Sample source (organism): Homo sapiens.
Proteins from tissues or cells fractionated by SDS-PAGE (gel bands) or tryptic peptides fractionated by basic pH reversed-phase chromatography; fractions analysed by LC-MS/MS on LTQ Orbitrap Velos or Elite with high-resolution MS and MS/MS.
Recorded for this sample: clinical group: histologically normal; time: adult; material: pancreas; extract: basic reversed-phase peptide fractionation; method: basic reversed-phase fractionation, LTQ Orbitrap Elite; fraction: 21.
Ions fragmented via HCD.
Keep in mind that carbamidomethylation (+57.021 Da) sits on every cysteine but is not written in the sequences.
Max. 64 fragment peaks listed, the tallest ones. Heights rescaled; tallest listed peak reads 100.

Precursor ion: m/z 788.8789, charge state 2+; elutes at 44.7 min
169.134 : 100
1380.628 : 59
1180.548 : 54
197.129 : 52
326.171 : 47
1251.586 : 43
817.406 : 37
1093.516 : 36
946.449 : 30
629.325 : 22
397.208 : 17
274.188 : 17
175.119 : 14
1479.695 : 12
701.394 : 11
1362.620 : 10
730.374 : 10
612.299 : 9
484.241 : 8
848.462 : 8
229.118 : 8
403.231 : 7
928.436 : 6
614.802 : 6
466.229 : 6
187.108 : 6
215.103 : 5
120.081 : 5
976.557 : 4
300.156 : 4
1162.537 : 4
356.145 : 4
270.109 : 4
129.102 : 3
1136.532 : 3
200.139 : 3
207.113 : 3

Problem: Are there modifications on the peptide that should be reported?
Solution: No modifications to list.

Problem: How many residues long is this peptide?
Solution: Number of residues: 14.

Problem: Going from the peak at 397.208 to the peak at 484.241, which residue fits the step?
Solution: The gap is 87.033, which matches serine (S), residue mass 87.032.

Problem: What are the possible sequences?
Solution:
1. PVEASFESTPEEVR (secure)

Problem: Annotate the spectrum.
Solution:
175.119: y1+
274.188: y2+
403.231: y3+
629.325: y5+
730.374: y6+
817.406: y7+
946.449: y8+
1093.516: y9+
1180.548: y10+
1251.586: y11+
1380.628: y12+
1479.695: y13+
197.129: b2+
326.171: b3+
397.208: b4+
484.241: b5+
612.299: y5-NH3+
928.436: y8-H2O+
1162.537: y10-H2O+
1362.620: y12-H2O+
466.229: b5-H2O+
169.134: a2+
229.118: VE internal
300.156: VEA internal
356.145: PEE internal
120.081: immonium F